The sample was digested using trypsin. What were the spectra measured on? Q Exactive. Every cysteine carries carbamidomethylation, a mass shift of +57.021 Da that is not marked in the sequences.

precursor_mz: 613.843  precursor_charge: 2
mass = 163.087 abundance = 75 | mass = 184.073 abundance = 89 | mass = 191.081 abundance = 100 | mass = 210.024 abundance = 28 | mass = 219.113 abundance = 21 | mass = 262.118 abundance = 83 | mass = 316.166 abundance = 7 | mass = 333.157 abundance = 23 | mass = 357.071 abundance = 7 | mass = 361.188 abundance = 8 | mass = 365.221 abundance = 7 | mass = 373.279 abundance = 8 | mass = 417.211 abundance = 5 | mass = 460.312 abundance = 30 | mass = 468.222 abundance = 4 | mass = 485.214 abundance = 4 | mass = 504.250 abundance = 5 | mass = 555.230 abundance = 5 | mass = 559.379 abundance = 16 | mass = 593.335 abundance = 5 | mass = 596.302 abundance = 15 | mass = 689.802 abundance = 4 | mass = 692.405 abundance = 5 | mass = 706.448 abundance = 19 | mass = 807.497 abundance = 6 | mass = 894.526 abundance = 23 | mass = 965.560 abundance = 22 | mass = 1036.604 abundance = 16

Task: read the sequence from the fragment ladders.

Precursor m/z 613.843 at 2+ works out to 1225.671 Da neutral mass.

y ladder, read from the C-terminal end, beginning with water plus a proton (19.018):
y(n) 373.279: +354.261 = a gap (residues unknown)
y(n) 460.312: +87.033 = S
y(n) 559.379: +99.067 = V
y(n) 706.448: +147.069 = F
y(n) 807.497: +101.049 = T
y(n) 894.526: +87.029 = S
y(n) 965.560: +71.034 = A
y(n) 1036.604: +71.044 = A
The last y ion falls 190.07 short of MH+, which corresponds to F with the terminal +43.01

From the N-terminus, the b series, with one proton (1.007) as its origin:
b1 191.081: +190.074 = F with the terminal +43.01
b2 262.118: +71.037 = A
b3 333.157: +71.039 = A

So far the sequence reads (carb)-FAASTFVS[gap 354.261], with masses in place of the unread parts.

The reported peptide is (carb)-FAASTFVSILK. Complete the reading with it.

ILK weighs 354.263, for the gap of 354.261.
Whole peptide: calculated 1225.671 Da, measured 1225.671.

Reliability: highly likely, 90%
Annotated peaks:
373.28 y3 +ILK
460.31 y4 +S
559.38 y5 +V
706.45 y6 +F
807.50 y7 +T
894.53 y8 +S
965.56 y9 +A
1036.60 y10 +A
191.08 b1 +(carb)-F
262.12 b2 +A
333.16 b3 +A
163.09 a1